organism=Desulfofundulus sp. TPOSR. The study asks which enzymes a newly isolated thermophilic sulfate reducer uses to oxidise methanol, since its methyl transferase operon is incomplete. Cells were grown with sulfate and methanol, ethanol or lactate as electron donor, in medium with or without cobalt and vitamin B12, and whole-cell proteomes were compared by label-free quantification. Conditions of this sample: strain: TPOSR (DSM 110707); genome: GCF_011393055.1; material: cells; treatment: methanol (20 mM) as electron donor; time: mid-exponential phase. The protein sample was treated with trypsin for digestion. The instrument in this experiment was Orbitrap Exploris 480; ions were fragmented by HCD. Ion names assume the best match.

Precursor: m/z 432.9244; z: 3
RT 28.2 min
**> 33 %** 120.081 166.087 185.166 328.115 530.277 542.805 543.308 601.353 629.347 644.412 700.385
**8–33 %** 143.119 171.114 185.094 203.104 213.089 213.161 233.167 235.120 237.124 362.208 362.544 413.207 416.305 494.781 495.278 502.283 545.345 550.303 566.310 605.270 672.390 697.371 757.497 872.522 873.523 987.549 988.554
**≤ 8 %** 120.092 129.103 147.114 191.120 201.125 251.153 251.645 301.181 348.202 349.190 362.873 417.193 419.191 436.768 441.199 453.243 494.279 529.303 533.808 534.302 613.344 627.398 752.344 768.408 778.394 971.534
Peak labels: 147.114 is y1 +K | 416.305 is y3 +RL | 545.345 is y4 +E | 644.412 is y5 +V | 757.497 is y6 +I | 872.522 is y7 +D | 436.768 is y7++ | 987.549 is y8 +D | 494.279 is y8++ | 542.805 is y9++ +P | 362.208 is y9+++ | 213.161 is b2 +IV | 129.103 is y1-H2O | 533.808 is y9-H2O++ | 185.166 is a2 | 328.115 is int PDD | 441.199 is int PDDI | 988.554 is y8 13C
Putative IDs:
* IVPDDIVERLK (0.99)
Molecular formula: C58H101N15O18
Calculated mass: 1295.7449 Da
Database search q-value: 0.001
Cleavage: one end was not made by the enzyme
Order taken from the database: I1-V2, R9-L10